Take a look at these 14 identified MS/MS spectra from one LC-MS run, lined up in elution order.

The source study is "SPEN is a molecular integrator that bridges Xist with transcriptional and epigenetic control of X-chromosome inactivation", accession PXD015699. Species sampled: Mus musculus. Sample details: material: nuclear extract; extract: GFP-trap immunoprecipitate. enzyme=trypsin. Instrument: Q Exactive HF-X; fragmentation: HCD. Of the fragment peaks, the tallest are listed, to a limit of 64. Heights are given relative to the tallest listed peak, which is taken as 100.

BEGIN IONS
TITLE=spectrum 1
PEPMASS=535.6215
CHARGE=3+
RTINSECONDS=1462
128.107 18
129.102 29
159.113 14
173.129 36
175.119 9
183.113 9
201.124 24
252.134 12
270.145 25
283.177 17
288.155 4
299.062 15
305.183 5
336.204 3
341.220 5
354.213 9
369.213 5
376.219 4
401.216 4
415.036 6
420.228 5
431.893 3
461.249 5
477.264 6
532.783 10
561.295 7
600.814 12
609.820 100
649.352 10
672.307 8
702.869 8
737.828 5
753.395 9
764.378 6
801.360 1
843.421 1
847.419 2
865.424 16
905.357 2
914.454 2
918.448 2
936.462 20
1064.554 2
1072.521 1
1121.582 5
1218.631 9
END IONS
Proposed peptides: {"VTSVPGKATDTATAGTK": "99%"}
Matched intensity: 76%
Backbone bonds with an ion: 13 of 16
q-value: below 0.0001
Peak annotations: 305.183: y3, 376.219: y4, 477.264: y5, 649.352: y7, 764.378: y8, 865.424: y9, 936.462: y10, 1064.554: y11, 532.783: y11++, 1121.582: y12, 561.295: y12++, 1218.631: y13, 609.820: y13++, 702.869: y15++, 753.395: y16++, 201.124: b2, 288.155: b3, 129.102: y1-H2O, 847.419: y9-H2O, 918.448: y10-H2O, 600.814: y13-H2O++, 183.113: b2-H2O, 270.145: b3-H2O, 369.213: b4-H2O, 173.129: a2, 283.177: PGK internal, 354.213: PGKA internal

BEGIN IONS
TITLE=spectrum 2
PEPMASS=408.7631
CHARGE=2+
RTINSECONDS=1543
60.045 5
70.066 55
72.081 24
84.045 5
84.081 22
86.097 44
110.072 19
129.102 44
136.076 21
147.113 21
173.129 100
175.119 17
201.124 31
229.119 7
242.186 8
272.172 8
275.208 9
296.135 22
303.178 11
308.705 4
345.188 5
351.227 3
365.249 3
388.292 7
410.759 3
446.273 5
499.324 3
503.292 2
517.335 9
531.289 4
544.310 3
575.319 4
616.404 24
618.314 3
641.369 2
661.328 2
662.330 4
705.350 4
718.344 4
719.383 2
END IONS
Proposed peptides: {"SLVEIKK": "99%"}
Matched intensity: 65%
Backbone bonds with an ion: 6 of 6
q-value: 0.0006
Peak annotations: 147.113: y1, 275.208: y2, 388.292: y3, 517.335: y4, 616.404: y5, 308.705: y5++, 365.249: y6++, 201.124: b2, 129.102: y1-H2O, 499.324: y4-H2O, 60.045: a1, 173.129: a2, 229.119: VE internal, 242.186: IK internal, 72.081: immonium V, 84.045: immonium E-H2O, 84.081: immonium K-NH3, 86.097: immonium L/I

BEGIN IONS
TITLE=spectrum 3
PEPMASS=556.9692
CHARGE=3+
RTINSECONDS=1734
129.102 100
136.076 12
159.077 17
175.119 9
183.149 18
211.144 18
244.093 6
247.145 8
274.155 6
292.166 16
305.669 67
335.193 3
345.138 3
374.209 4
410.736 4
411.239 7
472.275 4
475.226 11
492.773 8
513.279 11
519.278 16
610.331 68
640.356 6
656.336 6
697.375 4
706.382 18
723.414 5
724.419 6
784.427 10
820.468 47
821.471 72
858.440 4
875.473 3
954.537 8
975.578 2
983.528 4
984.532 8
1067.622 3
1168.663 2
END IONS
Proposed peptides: {"TGVDQTLGLKHPSTSK": "90%"}
Matched intensity: 31%
Backbone bonds with an ion: 9 of 15
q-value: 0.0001
Peak annotations: 335.193: y3, 519.278: y5, 656.336: y6, 784.427: y7, 954.537: y9, 1067.622: y10, 1168.663: y11, 706.382: y13++, 159.077: b2, 129.102: y1-H2O, 640.356: y12-NH3++, 697.375: y13-H2O++
Further peaks fit a co-eluting peptide: KYPLPPPSGR [z=2] - 175.119: y1, 292.166: b2, 513.279: y5, 610.331: y6, 723.414: y7, 820.468: y8, 983.528: y9

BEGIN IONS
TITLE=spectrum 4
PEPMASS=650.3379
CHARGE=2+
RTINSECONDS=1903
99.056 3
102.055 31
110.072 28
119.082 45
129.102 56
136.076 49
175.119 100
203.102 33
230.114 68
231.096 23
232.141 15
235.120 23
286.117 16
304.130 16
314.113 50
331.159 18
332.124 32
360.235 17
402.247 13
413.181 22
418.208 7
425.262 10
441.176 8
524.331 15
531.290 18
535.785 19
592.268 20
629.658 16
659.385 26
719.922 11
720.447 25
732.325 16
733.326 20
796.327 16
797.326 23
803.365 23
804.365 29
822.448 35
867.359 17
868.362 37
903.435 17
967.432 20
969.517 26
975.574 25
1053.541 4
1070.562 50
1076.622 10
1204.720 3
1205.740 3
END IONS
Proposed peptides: {"TQTFYKELNR": "99%"}
Matched intensity: 38%
Backbone bonds with an ion: 7 of 9
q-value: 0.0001
Peak annotations: 175.119: y1, 402.247: y3, 531.290: y4, 659.385: y5, 822.448: y6, 969.517: y7, 1070.562: y8, 535.785: y8++, 230.114: b2, 331.159: b3, 1053.541: y8-NH3, 102.055: immonium E, 136.076: immonium Y

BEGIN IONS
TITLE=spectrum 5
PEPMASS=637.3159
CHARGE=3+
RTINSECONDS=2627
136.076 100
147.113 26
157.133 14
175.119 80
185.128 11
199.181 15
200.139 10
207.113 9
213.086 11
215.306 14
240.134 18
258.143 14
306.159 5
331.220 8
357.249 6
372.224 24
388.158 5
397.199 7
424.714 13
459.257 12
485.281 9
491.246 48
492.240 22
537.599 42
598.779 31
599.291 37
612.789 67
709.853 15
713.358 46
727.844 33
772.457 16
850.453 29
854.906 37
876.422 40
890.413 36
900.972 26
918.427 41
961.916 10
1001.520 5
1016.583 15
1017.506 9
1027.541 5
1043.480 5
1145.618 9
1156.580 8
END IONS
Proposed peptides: {"IADRGAEYVSAREWMR": "99%"}
Matched intensity: 58%
Backbone bonds with an ion: 9 of 15
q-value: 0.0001
Peak annotations: 175.119: y1, 306.159: y2, 492.240: y3, 424.714: y6++, 599.291: y9++, 727.844: y12++, 537.599: y13+++, 185.128: b2, 713.358: b7, 876.422: b8, 709.853: b13++, 918.427: y7-NH3, 854.906: y14-NH3++, 890.413: y15-NH3++, 157.133: a2, 240.134: VSA-H2O internal, 258.143: VSA internal, 136.076: immonium Y

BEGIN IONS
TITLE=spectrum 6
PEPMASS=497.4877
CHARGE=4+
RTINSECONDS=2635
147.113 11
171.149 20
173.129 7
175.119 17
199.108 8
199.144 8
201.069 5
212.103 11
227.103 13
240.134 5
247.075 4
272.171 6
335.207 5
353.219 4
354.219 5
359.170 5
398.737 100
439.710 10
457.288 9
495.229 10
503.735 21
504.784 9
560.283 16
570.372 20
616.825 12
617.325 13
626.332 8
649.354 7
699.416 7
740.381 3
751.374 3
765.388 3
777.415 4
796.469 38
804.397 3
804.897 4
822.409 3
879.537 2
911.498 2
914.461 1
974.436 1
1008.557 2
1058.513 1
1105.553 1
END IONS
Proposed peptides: {"MDPNFMENEEKYKAIK": "90%"}
Matched intensity: 10%
Backbone bonds with an ion: 6 of 15
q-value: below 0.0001
Peak annotations: 147.113: y1, 879.537: y7, 626.332: y10++, 765.388: y12++, 822.409: y13++, 247.075: b2, 617.325: y10-H2O++

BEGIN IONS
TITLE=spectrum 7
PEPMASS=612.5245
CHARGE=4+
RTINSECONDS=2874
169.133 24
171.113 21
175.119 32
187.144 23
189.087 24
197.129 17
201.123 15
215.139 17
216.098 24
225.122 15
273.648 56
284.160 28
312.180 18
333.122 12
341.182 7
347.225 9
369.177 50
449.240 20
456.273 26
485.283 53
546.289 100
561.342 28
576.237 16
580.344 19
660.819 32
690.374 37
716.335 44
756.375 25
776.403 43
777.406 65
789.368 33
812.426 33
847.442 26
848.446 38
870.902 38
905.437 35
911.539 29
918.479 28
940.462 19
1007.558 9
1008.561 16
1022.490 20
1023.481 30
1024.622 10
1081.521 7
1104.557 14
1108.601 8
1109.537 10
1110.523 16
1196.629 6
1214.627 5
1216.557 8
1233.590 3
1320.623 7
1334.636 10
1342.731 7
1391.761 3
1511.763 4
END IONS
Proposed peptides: {"TNMQTMYEQSEWGWKDREK": "90%"}
Matched intensity: 16%
Backbone bonds with an ion: 7 of 18
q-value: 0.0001
Peak annotations: 918.479: y7, 1104.557: y8, 1233.590: y9, 1320.623: y10, 660.819: y10++, 789.368: y12++, 870.902: y13++, 216.098: b2, 716.335: y11-NH3++
Further peaks fit a co-eluting peptide: STLTPTQRESIPAKSPVPGVDPVVSHSPFDPHHR [z=6] - 175.119: y1, 189.087: b2, 312.180: y2, 449.240: y3, 546.289: y4, 905.437: y7, 1216.557: y10

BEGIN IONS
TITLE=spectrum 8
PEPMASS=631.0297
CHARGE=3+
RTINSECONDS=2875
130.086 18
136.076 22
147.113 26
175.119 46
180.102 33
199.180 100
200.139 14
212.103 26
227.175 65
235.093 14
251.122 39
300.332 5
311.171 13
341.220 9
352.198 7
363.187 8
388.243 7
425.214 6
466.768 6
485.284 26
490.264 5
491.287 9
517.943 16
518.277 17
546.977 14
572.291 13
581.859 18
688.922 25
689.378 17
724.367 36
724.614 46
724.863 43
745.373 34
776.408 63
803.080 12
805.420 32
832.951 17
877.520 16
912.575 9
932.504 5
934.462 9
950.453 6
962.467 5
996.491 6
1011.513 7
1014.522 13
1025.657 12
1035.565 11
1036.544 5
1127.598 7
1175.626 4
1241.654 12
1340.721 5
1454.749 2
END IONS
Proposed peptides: {"IILPNVNLESAHVKSEK": "90%"}
Matched intensity: 38%
Backbone bonds with an ion: 10 of 16
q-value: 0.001
Peak annotations: 147.113: y1, 363.187: y3, 491.287: y4, 1014.522: y9, 1127.598: y10, 1241.654: y11, 1340.721: y12, 1454.749: y13, 776.408: y14++, 517.943: y14+++, 832.951: y15++, 227.175: b2, 130.086: y1-NH3, 199.180: a2, 311.171: PNV internal, 425.214: PNVN internal, 518.277: y14+++ isotope

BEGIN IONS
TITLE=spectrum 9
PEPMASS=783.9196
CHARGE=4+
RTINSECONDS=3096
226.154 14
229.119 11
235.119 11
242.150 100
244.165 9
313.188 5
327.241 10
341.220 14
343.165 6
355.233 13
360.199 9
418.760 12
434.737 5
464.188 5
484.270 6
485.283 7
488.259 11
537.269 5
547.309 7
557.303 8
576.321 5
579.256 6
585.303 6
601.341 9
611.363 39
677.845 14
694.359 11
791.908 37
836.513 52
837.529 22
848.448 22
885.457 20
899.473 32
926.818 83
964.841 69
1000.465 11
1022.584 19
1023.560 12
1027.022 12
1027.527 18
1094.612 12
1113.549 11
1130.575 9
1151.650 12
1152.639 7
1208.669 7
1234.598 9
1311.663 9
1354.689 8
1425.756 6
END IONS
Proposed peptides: {"AAVLGENGRVLAGQTLDINM[Oxidation]AGEPKPNRPK": "99%"}
Matched intensity: 63%
Backbone bonds with an ion: 15 of 29
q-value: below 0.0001
Peak annotations: 244.165: y2, 611.363: y5, 836.513: y7, 418.760: y7++, 1022.584: y9, 547.309: y10++, 1354.689: y12, 677.845: y12++, 791.908: y14++, 848.448: y15++, 1027.022: y19++, 926.818: y26+++, 242.150: b3, 355.233: b4, 434.737: b9++, 484.270: b10++, 1151.650: b12, 576.321: b12++, 1208.669: b13, 226.154: y2-H2O, 694.359: b8-H2O, 327.241: a4, 229.119: LD internal, 341.220: AVLG internal, 1027.527: y19++ isotope

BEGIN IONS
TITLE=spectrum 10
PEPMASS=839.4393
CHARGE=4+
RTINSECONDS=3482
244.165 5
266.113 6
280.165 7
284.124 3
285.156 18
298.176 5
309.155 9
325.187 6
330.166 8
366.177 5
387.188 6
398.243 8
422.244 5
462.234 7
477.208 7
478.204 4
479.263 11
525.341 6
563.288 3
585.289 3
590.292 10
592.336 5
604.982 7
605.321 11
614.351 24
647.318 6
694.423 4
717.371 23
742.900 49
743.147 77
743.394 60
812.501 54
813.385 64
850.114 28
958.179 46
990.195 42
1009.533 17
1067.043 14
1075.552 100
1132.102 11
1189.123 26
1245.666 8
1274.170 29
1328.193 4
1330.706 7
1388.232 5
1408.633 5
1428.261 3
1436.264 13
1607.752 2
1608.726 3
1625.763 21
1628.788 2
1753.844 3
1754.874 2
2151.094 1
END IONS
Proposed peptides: {"SIEGPPNLGINLPLSVKPATQNSANHSREDAK": "90%"}
Matched intensity: 52%
Backbone bonds with an ion: 12 of 31
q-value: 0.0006
Peak annotations: 1625.763: y15, 813.385: y15++, 1753.844: y16, 585.289: y16+++, 647.318: y18+++, 1075.552: y20++, 717.371: y20+++, 1132.102: y21++, 1189.123: y22++, 1245.666: y23++, 1274.170: y24++, 1330.706: y25++, 1436.264: y27++, 990.195: y28+++, 330.166: b3, 387.188: b4, 1607.752: y15-H2O, 1608.726: y15-NH3, 1067.043: y20-NH3++, 563.288: b6-H2O, 266.113: EGP-H2O internal, 280.165: PLS-H2O internal, 284.124: EGP internal, 285.156: NLG internal, 298.176: PLS internal, 309.155: PPN internal, 325.187: PNL internal, 366.177: GPPN internal, 398.243: NLGI internal, 479.263: PPNLG internal, 525.341: PLSVK internal

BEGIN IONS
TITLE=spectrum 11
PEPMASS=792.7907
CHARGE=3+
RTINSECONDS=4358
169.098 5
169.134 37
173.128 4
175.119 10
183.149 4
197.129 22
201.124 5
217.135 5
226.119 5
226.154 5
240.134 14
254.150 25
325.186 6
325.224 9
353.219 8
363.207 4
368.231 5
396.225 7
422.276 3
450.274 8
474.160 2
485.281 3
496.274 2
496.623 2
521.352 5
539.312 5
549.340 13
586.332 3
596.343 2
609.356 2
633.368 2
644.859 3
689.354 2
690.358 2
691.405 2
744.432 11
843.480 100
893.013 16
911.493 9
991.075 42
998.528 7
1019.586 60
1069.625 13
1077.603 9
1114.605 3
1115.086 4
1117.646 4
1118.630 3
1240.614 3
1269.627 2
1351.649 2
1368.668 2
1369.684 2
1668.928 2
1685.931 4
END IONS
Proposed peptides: {"AAPVGPVVPTPTVLPMGAPVPRPR": "90%"}
Matched intensity: 78%
Backbone bonds with an ion: 9 of 23
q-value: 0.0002
Peak annotations: 175.119: y1, 1077.603: y10, 744.432: y14++, 843.480: y16++, 893.013: y17++, 991.075: y19++, 1019.586: y20++, 1117.646: y22++, 240.134: b3, 396.225: b5, 1668.928: y16-NH3, 368.231: a5, 169.098: AP internal, 169.134: PV-CO internal, 173.128: TV-CO internal, 197.129: PV internal, 201.124: TV internal, 226.119: GAP internal, 254.150: PVG internal, 325.186: APVG internal, 353.219: VGPV internal, 450.274: PVGPV internal, 496.274: PTPTV internal, 549.340: PVGPVV internal

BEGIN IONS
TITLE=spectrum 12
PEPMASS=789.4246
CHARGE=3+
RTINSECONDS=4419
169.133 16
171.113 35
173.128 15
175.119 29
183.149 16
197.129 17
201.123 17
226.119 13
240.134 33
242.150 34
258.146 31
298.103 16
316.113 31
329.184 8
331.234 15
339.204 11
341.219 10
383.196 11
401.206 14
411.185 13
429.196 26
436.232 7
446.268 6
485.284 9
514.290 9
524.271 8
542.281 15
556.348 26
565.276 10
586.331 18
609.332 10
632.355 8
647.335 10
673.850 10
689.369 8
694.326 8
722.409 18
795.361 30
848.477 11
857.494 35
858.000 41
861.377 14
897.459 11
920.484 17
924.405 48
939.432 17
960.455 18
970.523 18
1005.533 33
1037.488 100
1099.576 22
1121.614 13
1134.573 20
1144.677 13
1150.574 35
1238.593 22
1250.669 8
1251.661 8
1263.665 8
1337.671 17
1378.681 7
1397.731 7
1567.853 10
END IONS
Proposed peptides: {"VASVAENKGLFEEAAKLYDLAK": "99%"}
Matched intensity: 25%
Backbone bonds with an ion: 12 of 21
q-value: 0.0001
Peak annotations: 331.234: y3, 446.268: y4, 609.332: y5, 722.409: y6, 1121.614: y10, 1250.669: y11, 1397.731: y12, 1567.853: y14, 848.477: y15++, 1005.533: y18++, 171.113: b2, 258.146: b3, 201.123: y2-NH3, 240.134: b3-H2O, 339.204: b4-H2O, 1099.576: b11-NH3, 329.184: ASVA internal, 1251.661: y11 isotope

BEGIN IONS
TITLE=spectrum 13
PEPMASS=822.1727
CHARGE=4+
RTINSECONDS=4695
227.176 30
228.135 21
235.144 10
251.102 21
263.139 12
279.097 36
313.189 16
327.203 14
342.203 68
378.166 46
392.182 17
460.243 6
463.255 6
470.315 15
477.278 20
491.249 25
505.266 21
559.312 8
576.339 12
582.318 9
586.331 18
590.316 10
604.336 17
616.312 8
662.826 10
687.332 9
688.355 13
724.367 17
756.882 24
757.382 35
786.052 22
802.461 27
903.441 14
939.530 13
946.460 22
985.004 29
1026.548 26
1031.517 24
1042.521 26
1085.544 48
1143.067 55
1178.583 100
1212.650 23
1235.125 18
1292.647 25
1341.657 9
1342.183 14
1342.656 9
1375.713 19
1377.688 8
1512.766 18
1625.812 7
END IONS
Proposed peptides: {"LLDYVVNIADSNGNTALHYSVSHANFPVVR": "99%"}
Matched intensity: 78%
Backbone bonds with an ion: 16 of 29
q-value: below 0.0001
Peak annotations: 470.315: y4, 802.461: y7, 939.530: y8, 1026.548: y9, 1212.650: y11, 1375.713: y12, 688.355: y12++, 1512.766: y13, 756.882: y13++, 985.004: y18++, 1085.544: y20++, 1143.067: y21++, 1178.583: y22++, 786.052: y22+++, 1235.125: y23++, 1341.657: y25++, 227.176: b2, 342.203: b3, 505.266: b4, 604.336: b5, 586.331: b5-H2O, 576.339: a5, 228.135: NI internal, 235.144: YV-CO internal, 251.102: YS internal, 263.139: YV internal, 279.097: DY internal, 313.189: VVN internal, 327.203: VNI internal, 378.166: DYV internal, 392.182: LDY internal, 491.249: LDYV internal, 757.382: y13++ isotope

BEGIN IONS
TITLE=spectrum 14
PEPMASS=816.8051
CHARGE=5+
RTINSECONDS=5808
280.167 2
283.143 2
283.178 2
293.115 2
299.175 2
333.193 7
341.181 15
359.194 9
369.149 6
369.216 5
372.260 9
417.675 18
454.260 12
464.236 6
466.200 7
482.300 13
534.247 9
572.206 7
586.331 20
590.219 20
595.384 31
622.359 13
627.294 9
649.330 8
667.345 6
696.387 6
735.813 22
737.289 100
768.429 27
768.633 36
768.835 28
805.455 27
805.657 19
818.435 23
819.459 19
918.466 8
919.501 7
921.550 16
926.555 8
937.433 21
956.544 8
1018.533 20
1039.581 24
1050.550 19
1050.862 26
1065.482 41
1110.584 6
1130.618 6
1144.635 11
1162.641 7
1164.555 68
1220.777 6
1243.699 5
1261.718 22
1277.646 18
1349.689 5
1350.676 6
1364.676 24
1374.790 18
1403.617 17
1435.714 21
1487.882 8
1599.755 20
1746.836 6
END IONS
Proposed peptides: {"HSDSYFPPPPGTVGGPVLEALSKFPVPELHMFDHFCK": "90%"}
Matched intensity: 25%
Backbone bonds with an ion: 10 of 36
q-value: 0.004
Peak annotations: 534.247: y4, 1403.617: y11, 1599.755: y13, 1746.836: y14, 1349.689: y24++, 1050.550: y29+++, 590.219: b5, 737.289: b6, 369.149: b6++, 417.675: b7++, 466.200: b8++, 1277.646: b35+++, 572.206: b5-H2O